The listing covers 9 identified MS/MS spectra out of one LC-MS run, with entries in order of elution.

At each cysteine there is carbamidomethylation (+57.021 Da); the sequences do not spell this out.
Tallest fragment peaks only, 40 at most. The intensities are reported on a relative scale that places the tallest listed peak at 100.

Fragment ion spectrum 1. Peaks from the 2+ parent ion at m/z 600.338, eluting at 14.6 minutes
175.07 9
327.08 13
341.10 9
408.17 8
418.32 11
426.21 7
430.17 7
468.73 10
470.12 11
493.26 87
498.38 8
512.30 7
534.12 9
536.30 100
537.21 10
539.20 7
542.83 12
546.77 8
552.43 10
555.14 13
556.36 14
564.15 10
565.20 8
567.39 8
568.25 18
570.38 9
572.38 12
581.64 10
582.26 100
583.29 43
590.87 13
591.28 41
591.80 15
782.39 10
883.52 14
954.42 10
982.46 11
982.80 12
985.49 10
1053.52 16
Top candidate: RVAQTPETVAK 99%
Elemental formula: C51H90N16O17
Bond coverage: 6 of 10
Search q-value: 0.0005
Neutral mass: 1198.661 Da
Order not shown by the fragments: R1-A3, Q4-T5, P6-E7
Labelled peaks:
  327.08 b3
  418.32 y4
  539.20 b5-NH3
  556.36 b5
  591.28 precursor-H2O 2+
  782.39 b7
  883.52 b8
  982.46 b9
  1053.52 b10

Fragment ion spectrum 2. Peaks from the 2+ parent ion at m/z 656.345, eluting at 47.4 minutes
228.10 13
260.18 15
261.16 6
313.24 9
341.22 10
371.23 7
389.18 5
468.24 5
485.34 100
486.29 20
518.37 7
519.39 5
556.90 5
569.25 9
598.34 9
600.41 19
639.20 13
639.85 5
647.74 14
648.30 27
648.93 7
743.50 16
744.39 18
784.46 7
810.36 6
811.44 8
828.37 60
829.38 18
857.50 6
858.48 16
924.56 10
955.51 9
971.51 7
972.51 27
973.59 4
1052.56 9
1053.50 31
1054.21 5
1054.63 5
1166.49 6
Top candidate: [Acetyl]-ANLNNPKEELK 99%
Elemental formula: C56H94N16O20
Bond coverage: 7 of 10
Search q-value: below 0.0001
Neutral mass: 1310.675 Da
Order not shown by the fragments: A1-N2, P6-K7, L10-K11
Labelled peaks:
  228.10 b2
  260.18 y2
  313.24 a3
  341.22 b3
  371.23 y3-H2O
  389.18 y3
  518.37 y4
  569.25 b5
  648.30 b6-H2O
  743.50 y6
  857.50 y7
  971.51 y8
  1052.56 b9

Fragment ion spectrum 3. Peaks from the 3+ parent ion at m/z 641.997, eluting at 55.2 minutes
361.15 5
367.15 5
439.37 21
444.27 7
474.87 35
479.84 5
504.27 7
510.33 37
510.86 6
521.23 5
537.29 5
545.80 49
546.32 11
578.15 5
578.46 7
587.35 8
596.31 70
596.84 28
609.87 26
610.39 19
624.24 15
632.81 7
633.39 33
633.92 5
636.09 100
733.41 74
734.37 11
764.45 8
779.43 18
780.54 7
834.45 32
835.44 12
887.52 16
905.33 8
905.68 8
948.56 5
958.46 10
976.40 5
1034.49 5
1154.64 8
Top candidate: ARPAPEAALAAATPDSATSR 90%
Elemental formula: C80H134N26O29
Bond coverage: 7 of 19
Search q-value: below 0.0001
Neutral mass: 1922.969 Da
Order not shown by the fragments: A1-A8, P14-D15, S16-R20
Labelled peaks:
  367.15 y7 2+
  439.37 b9 2+
  474.87 b10 2+
  479.84 y10-H2O 2+
  504.27 y5-NH3
  510.33 b11 2+
  521.23 y5
  545.80 b12 2+
  587.35 b13-H2O 2+
  596.31 b13 2+
  733.41 y7
  734.37 y7 iso1
  764.45 b8
  834.45 y8
  835.44 y8 iso1
  887.52 y9-H2O
  905.33 y9
  948.56 b10
  958.46 y10-H2O
  976.40 y10

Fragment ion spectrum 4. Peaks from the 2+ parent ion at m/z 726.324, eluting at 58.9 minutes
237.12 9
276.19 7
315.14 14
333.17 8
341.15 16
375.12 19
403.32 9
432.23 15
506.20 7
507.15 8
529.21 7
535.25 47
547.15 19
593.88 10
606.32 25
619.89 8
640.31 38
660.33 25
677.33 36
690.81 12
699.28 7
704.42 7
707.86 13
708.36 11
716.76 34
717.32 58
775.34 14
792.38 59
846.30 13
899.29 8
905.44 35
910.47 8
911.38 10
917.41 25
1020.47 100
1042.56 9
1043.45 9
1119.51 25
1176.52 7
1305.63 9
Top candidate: ATCVDLDAACVEK 99%
Elemental formula: C58H98N16O23S2
Bond coverage: 12 of 12
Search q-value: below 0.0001
Neutral mass: 1450.633 Da
Order not shown by the fragments: none
Labelled peaks:
  276.19 y2
  315.14 b3-H2O
  333.17 b3
  375.12 y3
  432.23 b4
  529.21 b5-H2O
  535.25 y4
  547.15 b5
  606.32 y5
  640.31 y11 2+
  660.33 b6
  677.33 y6
  690.81 y12 2+
  717.32 precursor-H2O 2+
  775.34 b7
  792.38 y7
  846.30 b8
  899.29 b9-H2O
  905.44 y8
  917.41 b9
  1020.47 y9
  1119.51 y10
  1176.52 b11
  1305.63 b12

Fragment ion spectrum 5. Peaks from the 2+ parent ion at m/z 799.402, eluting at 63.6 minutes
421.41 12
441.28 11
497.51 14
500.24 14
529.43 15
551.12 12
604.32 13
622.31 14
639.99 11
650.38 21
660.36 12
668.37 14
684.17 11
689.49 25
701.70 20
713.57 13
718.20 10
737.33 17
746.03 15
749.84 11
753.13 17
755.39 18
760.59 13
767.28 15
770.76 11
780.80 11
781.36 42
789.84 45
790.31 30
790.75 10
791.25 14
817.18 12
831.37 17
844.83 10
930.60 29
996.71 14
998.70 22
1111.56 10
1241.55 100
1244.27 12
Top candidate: EVQPDVVAAAASSEPK 90%
Elemental formula: C68H112N18O26
Bond coverage: 5 of 15
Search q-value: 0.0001
Neutral mass: 1596.789 Da
Order not shown by the fragments: E1-Q3, P4-V6, A10-K16
Labelled peaks:
  650.38 b6-H2O
  668.37 b6
  689.49 y7
  760.59 y8
  767.28 b7
  790.31 precursor-H2O 2+
  831.37 y9
  930.60 y10
  1241.55 y13

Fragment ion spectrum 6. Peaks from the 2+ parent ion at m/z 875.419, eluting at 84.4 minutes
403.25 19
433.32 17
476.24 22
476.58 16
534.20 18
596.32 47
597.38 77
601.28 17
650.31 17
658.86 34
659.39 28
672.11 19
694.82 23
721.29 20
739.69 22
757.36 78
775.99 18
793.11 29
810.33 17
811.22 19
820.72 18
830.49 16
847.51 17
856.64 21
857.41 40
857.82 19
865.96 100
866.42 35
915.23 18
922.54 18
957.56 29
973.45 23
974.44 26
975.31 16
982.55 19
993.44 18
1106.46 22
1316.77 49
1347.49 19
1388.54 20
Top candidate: VSAAFSTEAEPAWVER 90%
Elemental formula: C78H116N20O26
Bond coverage: 4 of 15
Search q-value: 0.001
Neutral mass: 1748.823 Da
Order not shown by the fragments: V1-F5, S6-E8, A9-E10, P11-W13, V14-R16
Labelled peaks:
  403.25 y3
  476.24 b5
  757.36 y6
  793.11 b8
  865.96 precursor-H2O 2+
  957.56 y8
  993.44 b10
  1347.49 b13

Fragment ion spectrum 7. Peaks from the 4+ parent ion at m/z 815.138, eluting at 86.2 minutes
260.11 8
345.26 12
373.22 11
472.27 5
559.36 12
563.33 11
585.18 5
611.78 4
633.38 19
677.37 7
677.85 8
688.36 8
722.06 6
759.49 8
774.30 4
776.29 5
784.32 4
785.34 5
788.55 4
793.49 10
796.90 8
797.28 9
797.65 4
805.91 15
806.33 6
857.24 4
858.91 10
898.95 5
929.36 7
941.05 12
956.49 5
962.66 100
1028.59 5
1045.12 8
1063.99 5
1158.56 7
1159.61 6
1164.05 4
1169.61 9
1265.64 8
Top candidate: GSDLPDGSAIDSLHAGCAGHAVPELAAESPVTR 90%
Elemental formula: C136H217N41O50S
Bond coverage: 9 of 32
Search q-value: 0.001
Neutral mass: 3256.523 Da
Order not shown by the fragments: G1-D3, P5-D6, G7-L13, H14-V22, P23-A26, P30-R33
Labelled peaks:
  260.11 b3
  373.22 b4
  472.27 y4
  559.36 y5
  585.18 b6
  677.37 y20 3+
  688.36 y6
  759.49 y7
  962.66 y29 3+
  1045.12 b22 2+
  1164.05 y23-H2O 2+
  1169.61 y11

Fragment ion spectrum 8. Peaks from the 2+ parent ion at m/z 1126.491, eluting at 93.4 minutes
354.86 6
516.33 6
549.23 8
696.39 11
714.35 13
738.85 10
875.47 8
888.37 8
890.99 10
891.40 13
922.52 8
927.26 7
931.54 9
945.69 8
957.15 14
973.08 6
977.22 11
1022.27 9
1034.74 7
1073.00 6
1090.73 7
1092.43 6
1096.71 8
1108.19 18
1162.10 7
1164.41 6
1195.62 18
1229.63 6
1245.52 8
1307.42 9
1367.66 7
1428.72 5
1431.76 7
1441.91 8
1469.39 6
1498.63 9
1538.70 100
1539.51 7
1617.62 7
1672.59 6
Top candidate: IEEGDGLPDMCLTSVCDAAAK 90%
Elemental formula: C91H150N24O36S3
Bond coverage: 4 of 20
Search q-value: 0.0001
Neutral mass: 2250.967 Da
Order not shown by the fragments: I1-L7, P8-M10, C11-L12, S14-K21
Labelled peaks:
  516.33 a5
  696.39 b7-H2O
  714.35 b7
  922.52 y9
  1195.62 y11
  1431.76 b13
  1538.70 y14
  1539.51 y14 iso1

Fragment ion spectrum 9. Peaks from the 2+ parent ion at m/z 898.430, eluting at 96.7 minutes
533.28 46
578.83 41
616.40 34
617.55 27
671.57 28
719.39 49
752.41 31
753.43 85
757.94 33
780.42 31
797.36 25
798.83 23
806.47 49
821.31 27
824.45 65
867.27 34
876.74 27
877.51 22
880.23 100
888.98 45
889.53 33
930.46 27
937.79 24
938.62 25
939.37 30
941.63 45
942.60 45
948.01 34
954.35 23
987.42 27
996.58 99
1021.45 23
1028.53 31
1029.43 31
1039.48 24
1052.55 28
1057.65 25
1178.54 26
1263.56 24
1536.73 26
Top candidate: IAWNDAETAAGYALSSR 90%
Elemental formula: C78H118N22O27
Bond coverage: 5 of 16
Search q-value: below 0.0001
Neutral mass: 1794.845 Da
Order not shown by the fragments: I1-A2, W3-E7, T8-A9, G11-Y12, A13-R17
Labelled peaks:
  533.28 y5
  753.43 y7
  797.36 y15-H2O 2+
  806.47 y15 2+
  824.45 y8
  888.98 precursor-H2O 2+
  996.58 y10
  1178.54 y12-H2O
  1263.56 b12

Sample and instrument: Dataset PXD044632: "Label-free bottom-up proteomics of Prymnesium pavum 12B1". Derived from Prymnesium parvum. Conditions of this sample: strain: 12B1; material: lyophilized cell pellet; extract: tryptic peptides (urea/SDS lysate). Peptides were generated by digestion with trypsin. Acquisition details: instrument Orbitrap Fusion, fragmentation CID. Fragment masses are of low resolution, good to about 0.5 m/z.